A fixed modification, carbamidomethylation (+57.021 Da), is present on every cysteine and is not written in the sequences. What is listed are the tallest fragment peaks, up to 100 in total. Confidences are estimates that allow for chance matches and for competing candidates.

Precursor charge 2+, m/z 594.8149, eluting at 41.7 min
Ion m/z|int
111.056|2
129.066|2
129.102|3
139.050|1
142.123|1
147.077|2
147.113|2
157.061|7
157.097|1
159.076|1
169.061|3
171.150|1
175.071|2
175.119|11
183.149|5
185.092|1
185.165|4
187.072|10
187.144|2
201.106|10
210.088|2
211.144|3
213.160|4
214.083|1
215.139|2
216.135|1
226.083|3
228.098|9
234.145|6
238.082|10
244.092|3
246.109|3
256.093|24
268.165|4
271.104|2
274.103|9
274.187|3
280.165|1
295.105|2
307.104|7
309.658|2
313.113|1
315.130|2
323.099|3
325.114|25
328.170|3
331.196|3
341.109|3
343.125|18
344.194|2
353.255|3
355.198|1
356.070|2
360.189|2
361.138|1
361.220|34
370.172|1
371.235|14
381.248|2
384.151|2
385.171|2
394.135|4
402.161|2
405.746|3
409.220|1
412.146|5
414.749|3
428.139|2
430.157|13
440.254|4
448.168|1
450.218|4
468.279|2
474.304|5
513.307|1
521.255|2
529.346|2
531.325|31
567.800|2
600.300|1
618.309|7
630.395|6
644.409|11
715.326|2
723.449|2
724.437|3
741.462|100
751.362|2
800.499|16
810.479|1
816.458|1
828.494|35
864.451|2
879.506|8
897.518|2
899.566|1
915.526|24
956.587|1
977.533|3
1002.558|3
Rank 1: [+42.0106]-GSSSSPLGISVR (0.99)
PTMs: acetylation on the N-terminus | Elemental formula: C49H85N15O19 | Monoisotopic mass: 1187.6146 Da | Bonds covered: 10 of 11 | From protein: Cerebellin-4 (CBLN4, Q9NTU7) | Position in protein: 54-65 | Taxon: Homo sapiens | Measured neutral mass: 1187.615 Da | Residues whose order the peaks leave open: G1-S2
Peak assignments: 175.119 y1; 274.187 y2; 361.220 y3; 474.304 y4; 531.325 y5; 644.409 y6; 741.462 y7; 371.235 y7++; 828.494 y8; 414.749 y8++; 915.526 y9; 1002.558 y10; 187.072 b2; 274.103 b3; 361.138 b4; 448.168 b5; 715.326 b8; 344.194 y3-NH3; 723.449 y7-H2O; 724.437 y7-NH3; 810.479 y8-H2O; 405.746 y8-H2O++; 897.518 y9-H2O; 169.061 b2-H2O; 256.093 b3-H2O; 343.125 b4-H2O; 430.157 b5-H2O; 159.076 a2; 246.109 a3; 147.077 SS-CO internal; 157.061 SS-H2O internal; 157.097 SP-CO internal; 175.071 SS internal; 183.149 PL-CO internal; 185.092 SP internal; 211.144 PL internal; 268.165 PLG internal; 355.198 SPLG internal; 381.248 PLGI internal; 468.279 PLGIS internal

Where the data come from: Species sampled: Homo sapiens. Digestion protease: trypsin. Peptide fragmentation: HCD.